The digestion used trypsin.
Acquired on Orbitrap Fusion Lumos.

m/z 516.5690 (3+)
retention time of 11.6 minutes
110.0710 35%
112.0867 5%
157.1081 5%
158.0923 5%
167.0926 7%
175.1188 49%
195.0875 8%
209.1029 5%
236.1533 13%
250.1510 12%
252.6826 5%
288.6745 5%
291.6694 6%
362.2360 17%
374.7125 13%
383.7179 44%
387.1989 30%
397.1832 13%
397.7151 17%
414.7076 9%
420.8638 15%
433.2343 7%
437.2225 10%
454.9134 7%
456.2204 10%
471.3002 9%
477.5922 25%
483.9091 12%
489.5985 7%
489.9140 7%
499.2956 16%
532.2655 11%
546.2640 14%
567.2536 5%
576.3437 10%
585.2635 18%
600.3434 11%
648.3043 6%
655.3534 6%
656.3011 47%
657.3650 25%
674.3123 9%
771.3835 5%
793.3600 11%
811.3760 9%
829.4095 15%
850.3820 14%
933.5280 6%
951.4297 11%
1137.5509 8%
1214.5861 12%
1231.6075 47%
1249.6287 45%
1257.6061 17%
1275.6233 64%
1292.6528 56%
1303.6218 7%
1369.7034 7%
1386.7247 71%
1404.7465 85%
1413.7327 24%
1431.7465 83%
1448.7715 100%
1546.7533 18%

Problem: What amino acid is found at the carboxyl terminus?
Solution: Arginine (R)

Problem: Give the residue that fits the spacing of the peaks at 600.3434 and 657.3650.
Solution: The residue mass of glycine (G) is 57.0215, which matches the gap of 57.0216.

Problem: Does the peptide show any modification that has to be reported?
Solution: Yes, namely a TMTpro tag on the N-terminus and phosphorylation on S8.

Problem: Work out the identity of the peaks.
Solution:
mz,ion
175.1188,y1
387.1989,y3
362.2360,b1
499.2956,b2
250.1510,b2^2+
600.3434,b3
657.3650,b4
397.7151,b5^2+
433.2343,b6^2+
157.1081,y1-H2O
158.0923,y1-NH3
456.2204,y4-H3PO4
585.2635,y5-H3PO4
656.3011,y6-H3PO4
793.3600,y7-H3PO4
397.1832,y7-H3PO4^2+
850.3820,y8-H3PO4
951.4297,y9-H3PO4
291.6694,b3-H2O^2+
532.2655,b8-H3PO4^2+
471.3002,a2
483.9091,parent-H3PO4^3+
110.0710,immonium H
112.0867,immonium R-NH3

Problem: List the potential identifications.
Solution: [TMTpro]-GHTGHAES[Phospho]PDR
Probability correct: 0.99

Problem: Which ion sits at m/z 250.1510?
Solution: m/z 250.1510 is due to b2^2+, that is, the first 2 residues (GH), charge 2+.

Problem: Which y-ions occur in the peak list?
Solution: y1 and y3.

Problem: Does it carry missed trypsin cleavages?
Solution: Count: 0.